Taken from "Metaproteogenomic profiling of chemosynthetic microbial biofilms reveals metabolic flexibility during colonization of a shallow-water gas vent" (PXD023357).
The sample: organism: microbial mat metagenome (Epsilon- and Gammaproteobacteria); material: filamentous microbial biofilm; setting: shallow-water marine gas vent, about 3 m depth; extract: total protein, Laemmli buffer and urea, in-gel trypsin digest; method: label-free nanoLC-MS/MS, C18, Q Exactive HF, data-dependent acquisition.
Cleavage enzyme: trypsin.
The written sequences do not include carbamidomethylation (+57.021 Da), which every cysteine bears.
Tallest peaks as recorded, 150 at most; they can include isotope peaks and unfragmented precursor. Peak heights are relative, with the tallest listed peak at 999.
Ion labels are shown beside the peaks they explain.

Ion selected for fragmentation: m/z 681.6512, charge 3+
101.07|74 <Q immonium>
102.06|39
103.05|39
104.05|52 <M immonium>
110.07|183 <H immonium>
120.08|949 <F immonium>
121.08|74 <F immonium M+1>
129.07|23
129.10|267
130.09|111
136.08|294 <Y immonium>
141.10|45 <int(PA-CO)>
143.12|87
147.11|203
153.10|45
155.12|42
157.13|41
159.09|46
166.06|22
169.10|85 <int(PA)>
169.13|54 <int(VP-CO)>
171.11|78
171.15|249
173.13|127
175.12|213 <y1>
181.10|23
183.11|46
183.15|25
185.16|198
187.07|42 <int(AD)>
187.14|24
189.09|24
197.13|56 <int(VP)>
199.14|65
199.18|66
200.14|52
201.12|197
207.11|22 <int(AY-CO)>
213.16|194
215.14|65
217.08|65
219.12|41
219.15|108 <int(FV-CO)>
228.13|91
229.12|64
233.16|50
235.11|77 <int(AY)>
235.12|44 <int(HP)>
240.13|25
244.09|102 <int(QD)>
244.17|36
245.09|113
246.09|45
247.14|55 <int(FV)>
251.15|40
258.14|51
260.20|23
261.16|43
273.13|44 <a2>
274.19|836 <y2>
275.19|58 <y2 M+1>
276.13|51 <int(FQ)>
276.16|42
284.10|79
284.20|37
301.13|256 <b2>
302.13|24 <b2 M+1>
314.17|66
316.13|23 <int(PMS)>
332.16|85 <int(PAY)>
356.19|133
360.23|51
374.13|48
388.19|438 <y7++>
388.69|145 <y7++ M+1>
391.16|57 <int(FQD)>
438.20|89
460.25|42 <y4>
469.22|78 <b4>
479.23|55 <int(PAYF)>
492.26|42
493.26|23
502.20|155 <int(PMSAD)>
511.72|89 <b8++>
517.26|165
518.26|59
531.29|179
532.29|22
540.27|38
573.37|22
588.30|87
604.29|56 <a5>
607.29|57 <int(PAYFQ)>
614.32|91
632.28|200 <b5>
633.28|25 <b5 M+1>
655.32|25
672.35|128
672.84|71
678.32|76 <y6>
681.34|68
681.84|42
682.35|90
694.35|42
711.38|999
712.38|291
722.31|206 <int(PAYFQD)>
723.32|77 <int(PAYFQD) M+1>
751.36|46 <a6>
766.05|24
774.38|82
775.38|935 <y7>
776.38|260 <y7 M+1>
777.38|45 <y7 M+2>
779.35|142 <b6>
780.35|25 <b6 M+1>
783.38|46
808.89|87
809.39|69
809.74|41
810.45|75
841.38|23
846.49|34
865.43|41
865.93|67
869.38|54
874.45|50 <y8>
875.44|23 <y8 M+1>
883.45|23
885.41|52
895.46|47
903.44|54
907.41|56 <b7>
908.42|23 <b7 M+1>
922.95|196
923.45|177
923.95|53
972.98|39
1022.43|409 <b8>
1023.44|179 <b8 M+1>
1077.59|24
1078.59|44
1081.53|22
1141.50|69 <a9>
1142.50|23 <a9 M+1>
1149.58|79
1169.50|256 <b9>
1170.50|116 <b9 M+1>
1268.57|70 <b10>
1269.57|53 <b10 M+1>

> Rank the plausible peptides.
#1 YHPAYFQDFVPMSADVR, probability 99%

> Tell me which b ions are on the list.
b2, b4, b5, b6, b7, b8, b9 and b10.

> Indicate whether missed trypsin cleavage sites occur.
No.

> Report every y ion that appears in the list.
y1, y2, y4, y6, y7 and y8.

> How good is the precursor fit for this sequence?
The theoretical m/z is 681.6525, which gives an error of -1.9 ppm.